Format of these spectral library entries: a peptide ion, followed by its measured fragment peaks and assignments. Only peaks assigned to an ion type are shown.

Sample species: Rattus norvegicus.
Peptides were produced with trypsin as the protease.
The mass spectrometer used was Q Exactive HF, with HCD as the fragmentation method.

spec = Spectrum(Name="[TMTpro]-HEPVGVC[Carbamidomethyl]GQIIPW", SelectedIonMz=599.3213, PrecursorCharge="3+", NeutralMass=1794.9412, msms=[
    (158.092,0.024,"internal GQ-28"),
    (159.092,0.028,"imm(W)"),
    (169.134,0.052,"internal PV-28"),
    (186.087,0.036,"internal GQ"),
    (190.065,0.018,"internal C[Carbamidomethyl]G-28"),
    (197.129,0.049,"internal PV"),
    (205.097,0.201,"y1"),
    (218.059,0.093,"internal C[Carbamidomethyl]G"),
    (221.640,0.016,"b1^2"),
    (242.150,0.016,"internal QI"),
    (254.150,0.071,"internal PVG"),
    (260.106,0.032,"internal VC[Carbamidomethyl]"),
    (286.161,0.145,"b2^2"),
    (302.150,1.000,"y2"),
    (305.214,0.059,"whole tag"),
    (317.128,0.054,"internal GVC[Carbamidomethyl]"),
    (334.688,0.234,"b3^2"),
    (346.118,0.201,"internal C[Carbamidomethyl]GQ"),
    (353.218,0.040,"internal PVGV"),
    (384.222,0.187,"b4^2"),
    (412.733,0.591,"b5^2"),
    (414.278,0.067,"a1"),
    (442.273,0.272,"b1"),
    (462.267,0.203,"b6^2"),
    (513.250,0.017,"internal PVGVC[Carbamidomethyl]"),
    (542.283,0.081,"b7^2"),
    (543.321,0.061,"a2"),
    (570.793,0.043,"b8^2"),
    (571.316,0.677,"b2"),
    (634.822,0.042,"b9^2"),
    (668.370,0.042,"b3"),
    (682.363,0.057,"b10-18^2"),
    (739.443,0.058,"a4"),
    (767.437,0.155,"b4"),
    (824.459,0.168,"b5"),
    (895.533,0.077,"a6"),
    (923.527,0.177,"b6"),
    (1140.580,0.021,"b8")
])
Certainty: 0.99

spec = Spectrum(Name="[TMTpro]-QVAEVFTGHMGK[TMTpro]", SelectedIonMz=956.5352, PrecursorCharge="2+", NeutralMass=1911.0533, msms=[
    (167.093,0.034,"internal GH-28"),
    (195.088,0.037,"internal GH"),
    (269.107,0.023,"internal HM"),
    (296.136,0.030,"internal TGH"),
    (300.156,0.040,"internal VAE"),
    (305.215,0.372,"whole tag"),
    (326.128,0.037,"internal GHM"),
    (405.278,0.224,"a1"),
    (433.273,1.000,"b1"),
    (443.204,0.029,"internal FTGH"),
    (451.320,0.281,"y1"),
    (504.347,0.155,"a2"),
    (508.342,0.520,"y2"),
    (532.342,0.431,"b2"),
    (575.383,0.052,"a3"),
    (603.379,0.339,"b3"),
    (639.382,0.396,"y3"),
    (704.426,0.158,"a4"),
    (732.422,0.762,"b4"),
    (776.441,0.243,"y4"),
    (803.496,0.091,"a5"),
    (831.490,0.432,"b5"),
    (833.463,0.252,"y5"),
    (934.510,0.157,"y6"),
    (950.564,0.031,"a6"),
    (978.559,0.176,"b6"),
    (1061.596,0.031,"b7-18"),
    (1079.608,0.067,"b7"),
    (1081.581,0.193,"y7"),
    (1118.615,0.043,"b8-18"),
    (1136.627,0.068,"b8"),
    (1180.649,0.095,"y8"),
    (1245.689,0.079,"a9"),
    (1273.687,0.100,"b9"),
    (1309.689,0.048,"y9"),
    (1380.726,0.074,"y10"),
    (1479.788,0.033,"y11")
])
Certainty: 0.99

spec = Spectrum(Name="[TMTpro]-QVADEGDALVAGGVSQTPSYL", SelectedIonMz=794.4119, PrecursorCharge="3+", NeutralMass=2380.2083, msms=[
    (136.076,0.775,"imm(Y)"),
    (157.097,0.116,"internal GV"),
    (159.077,0.034,"internal AD-28"),
    (167.082,0.152,"internal PS-18"),
    (169.097,0.032,"internal VS-18"),
    (171.113,0.077,"internal VA"),
    (185.092,0.229,"internal PS"),
    (185.165,0.043,"internal LV-28"),
    (186.087,0.035,"internal AGG"),
    (187.071,0.128,"internal AD"),
    (187.108,0.031,"internal VS"),
    (198.087,0.051,"internal SQ-18"),
    (199.108,0.070,"internal TP"),
    (212.103,0.087,"internal QT-18"),
    (213.160,0.038,"internal LV"),
    (214.119,0.044,"internal GGV"),
    (216.098,0.165,"internal SQ"),
    (217.082,0.075,"internal DE-28"),
    (223.108,0.180,"internal SY-28"),
    (230.114,0.046,"internal QT"),
    (244.093,0.059,"internal GDA"),
    (245.077,0.346,"internal DE"),
    (251.103,0.130,"internal SY"),
    (284.088,0.134,"internal DEG-18"),
    (285.156,0.098,"internal VAGG"),
    (286.140,0.080,"internal VAD"),
    (295.165,0.290,"y2"),
    (299.135,0.082,"internal SQT-18"),
    (301.151,0.041,"internal GGVS"),
    (302.098,0.203,"internal DEG"),
    (305.214,0.157,"whole tag"),
    (316.114,0.058,"internal ADE"),
    (317.146,0.118,"internal SQT"),
    (330.145,0.149,"internal PSY-18"),
    (348.155,0.125,"internal PSY"),
    (373.136,0.040,"internal ADEG"),
    (405.278,0.062,"a1"),
    (417.125,0.210,"internal DEGD"),
    (433.273,0.686,"b1"),
    (479.250,0.300,"y4"),
    (504.347,0.074,"a2"),
    (532.342,0.819,"b2"),
    (580.298,0.054,"y5"),
    (603.379,1.000,"b3"),
    (718.406,0.782,"b4"),
    (847.448,0.187,"b5"),
    (904.470,0.049,"b6"),
    (1001.484,0.038,"b7-18"),
    (1019.497,0.525,"b7"),
    (1062.539,0.047,"a8"),
    (1090.534,0.564,"b8"),
    (1203.618,0.128,"b9")
])
Certainty: 0.99

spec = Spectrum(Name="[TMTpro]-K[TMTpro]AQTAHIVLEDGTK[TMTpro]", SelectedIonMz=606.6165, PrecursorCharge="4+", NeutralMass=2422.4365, msms=[
    (185.165,0.037,"internal IV-28"),
    (213.160,0.030,"internal IV"),
    (215.139,0.015,"internal LE-28"),
    (223.155,0.025,"internal HI-28"),
    (243.133,0.012,"internal LE"),
    (251.150,0.019,"internal HI"),
    (305.214,0.060,"whole tag"),
    (369.261,0.041,"b1^2"),
    (404.780,0.047,"b2^2"),
    (415.923,0.202,"b6^3"),
    (451.319,0.163,"y1"),
    (453.617,0.020,"b7^3"),
    (468.809,0.109,"b3^2"),
    (510.328,0.082,"b4-18^2"),
    (519.333,0.295,"b4^2"),
    (545.846,0.080,"b5-18^2"),
    (552.367,0.041,"y2"),
    (554.851,1.000,"b5^2"),
    (591.379,0.012,"y3-18"),
    (609.386,0.261,"y3"),
    (623.381,0.219,"b6^2"),
    (679.924,0.010,"b7^2"),
    (706.405,0.013,"y4-18"),
    (724.416,0.079,"y4"),
    (737.516,0.011,"b1"),
    (835.448,0.032,"y5-18"),
    (853.458,0.053,"y5"),
    (966.542,0.047,"y6"),
    (1065.611,0.018,"y7"),
    (1108.698,0.014,"b5")
])
Certainty: 0.99